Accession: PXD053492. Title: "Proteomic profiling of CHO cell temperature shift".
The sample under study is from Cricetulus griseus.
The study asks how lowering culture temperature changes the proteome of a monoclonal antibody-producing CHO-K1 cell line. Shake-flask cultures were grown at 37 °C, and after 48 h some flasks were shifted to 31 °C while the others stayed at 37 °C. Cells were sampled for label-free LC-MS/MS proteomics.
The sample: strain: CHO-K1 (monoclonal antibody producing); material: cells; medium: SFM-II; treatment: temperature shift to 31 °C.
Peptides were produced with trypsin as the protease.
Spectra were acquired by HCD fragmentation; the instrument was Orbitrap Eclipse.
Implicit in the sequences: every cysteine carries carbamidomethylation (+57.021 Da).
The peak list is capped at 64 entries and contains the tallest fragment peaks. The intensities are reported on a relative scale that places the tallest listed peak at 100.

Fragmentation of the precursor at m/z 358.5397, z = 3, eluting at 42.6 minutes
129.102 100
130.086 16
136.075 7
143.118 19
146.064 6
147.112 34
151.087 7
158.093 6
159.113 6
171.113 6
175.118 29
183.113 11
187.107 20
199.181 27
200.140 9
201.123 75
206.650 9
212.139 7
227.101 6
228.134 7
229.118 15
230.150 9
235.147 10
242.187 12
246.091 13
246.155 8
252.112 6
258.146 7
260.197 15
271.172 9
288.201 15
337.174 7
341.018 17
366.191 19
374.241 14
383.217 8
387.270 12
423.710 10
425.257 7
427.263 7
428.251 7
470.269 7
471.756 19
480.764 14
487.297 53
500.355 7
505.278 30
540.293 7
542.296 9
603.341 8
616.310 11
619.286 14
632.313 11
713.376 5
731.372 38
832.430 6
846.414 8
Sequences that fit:
#1 LKTPEMNIK - 99%
Calculated mass: 1072.5951 Da | Bond coverage: 7 of 8 | Order taken from the database: P4-E5
Ion assignments: y1-H2O at 129.102; y6 at 731.372; y1 at 147.112; y4 at 505.278; y6++ at 366.191; y8-H2O++ at 471.756; y1-NH3 at 130.086; y2 at 260.197; y8++ at 480.764; y3 at 374.241; b2 at 242.187; y5-H2O at 616.310; y7 at 832.430; y6-H2O at 713.376